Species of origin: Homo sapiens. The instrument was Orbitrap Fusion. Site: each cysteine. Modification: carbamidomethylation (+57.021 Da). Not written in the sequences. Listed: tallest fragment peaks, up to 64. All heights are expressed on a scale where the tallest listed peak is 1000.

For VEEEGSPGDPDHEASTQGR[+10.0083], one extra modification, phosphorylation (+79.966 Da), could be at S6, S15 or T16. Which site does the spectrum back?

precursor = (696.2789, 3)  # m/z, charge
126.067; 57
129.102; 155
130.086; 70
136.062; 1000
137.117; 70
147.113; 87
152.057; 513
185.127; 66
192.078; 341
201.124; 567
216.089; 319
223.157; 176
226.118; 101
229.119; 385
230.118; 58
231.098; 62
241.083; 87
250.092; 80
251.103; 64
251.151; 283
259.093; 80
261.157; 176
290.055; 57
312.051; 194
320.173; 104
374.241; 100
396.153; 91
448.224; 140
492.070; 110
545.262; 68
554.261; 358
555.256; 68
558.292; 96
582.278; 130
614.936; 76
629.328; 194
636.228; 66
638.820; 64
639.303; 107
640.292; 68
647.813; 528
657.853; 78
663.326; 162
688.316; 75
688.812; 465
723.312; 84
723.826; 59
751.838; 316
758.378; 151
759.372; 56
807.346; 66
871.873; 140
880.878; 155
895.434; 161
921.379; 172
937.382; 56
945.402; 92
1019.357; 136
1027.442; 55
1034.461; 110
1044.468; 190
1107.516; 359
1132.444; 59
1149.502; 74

The ion evidence from y10^2 at 554.261, y13^2 at 688.812 and y10 at 1107.516 matches a modified S6 and not a modification on S15. When tested against y10^2 at 554.261, y13^2 at 688.812 and y10 at 1107.516, the placement at S6 holds and the placement at T16 does not. S6 is the modified position, so the peptide reads VEEEGS[+79.9663]PGDPDHEASTQGR[+10.0083].

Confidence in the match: high, 99%
Fragment annotation:
201.124 → a2
688.812 → y13^2
229.119 → b2
1107.516 → y10
554.261 → y10^2
751.838 → y15-98^2
629.328 → y6
895.434 → y8
880.878 → y17-98^2
758.378 → y7
448.224 → y8^2
558.292 → y5
945.402 → y18-98^2
640.292 → y12^2
545.262 → y10-18^2
185.127 → y1
230.118 → b2 iso1
759.372 → y7 iso1